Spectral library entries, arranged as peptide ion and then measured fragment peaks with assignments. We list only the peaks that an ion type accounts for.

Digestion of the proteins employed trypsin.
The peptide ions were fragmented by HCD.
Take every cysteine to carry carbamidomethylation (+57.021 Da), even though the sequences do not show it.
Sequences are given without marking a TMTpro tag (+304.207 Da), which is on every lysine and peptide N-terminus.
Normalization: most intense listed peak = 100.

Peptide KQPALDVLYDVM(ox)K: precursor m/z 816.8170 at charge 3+
136.076	8	immonium Y
305.215	29	tag ion
369.262	6	b1^2
433.292	16	b2^2
451.320	42	y1
517.336	18	b4^2
534.358	26	y2-CH4SO
573.880	10	b5^2
598.355	9	y2
631.392	100	b6^2
633.426	16	y3-CH4SO
680.927	42	b7^2
697.424	10	y3
737.464	22	b8^2
737.519	6	b1
748.453	16	y4-CH4SO
795.488	8	p-CH4SO^3
812.451	11	y4
865.578	11	b2
876.513	20	b10^2
911.517	16	y5-CH4SO
975.521	10	y5
1024.601	10	y6-CH4SO
1088.591	5	y6
Assignment confidence: near certain

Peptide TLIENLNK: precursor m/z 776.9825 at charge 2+
305.215	75	tag ion
378.267	13	a1
406.263	98	b1
451.320	86	y1
491.352	17	a2
501.336	15	b2-H2O
519.347	100	b2
548.337	8	y2-NH3
565.364	74	y2
604.437	16	a3
632.431	79	b3
678.448	34	y3
733.481	8	a4
761.473	67	b4
767.978	13	p-H2O^2
768.471	24	p-NH3^2
792.490	55	y4
847.523	8	a5
875.516	69	b5
903.521	11	y5-H2O
904.507	8	y5-NH3
921.533	57	y5
960.606	12	a6
988.601	46	b6
1034.618	28	y6
1085.611	6	b7-NH3
1102.644	27	b7
1147.702	22	y7
Assignment confidence: near certain

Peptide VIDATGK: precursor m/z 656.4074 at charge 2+
300.156	10	internal IDA
305.215	59	tag ion
376.288	50	a1
404.283	100	b1
451.320	46	y1
508.342	43	y2
517.367	29	b2
609.390	31	y3
632.394	74	b3
647.404	5	p-H2O^2
680.427	58	y4
703.433	25	b4
795.454	34	y5
804.478	17	b5
861.500	10	b6
908.538	39	y6
Assignment confidence: very likely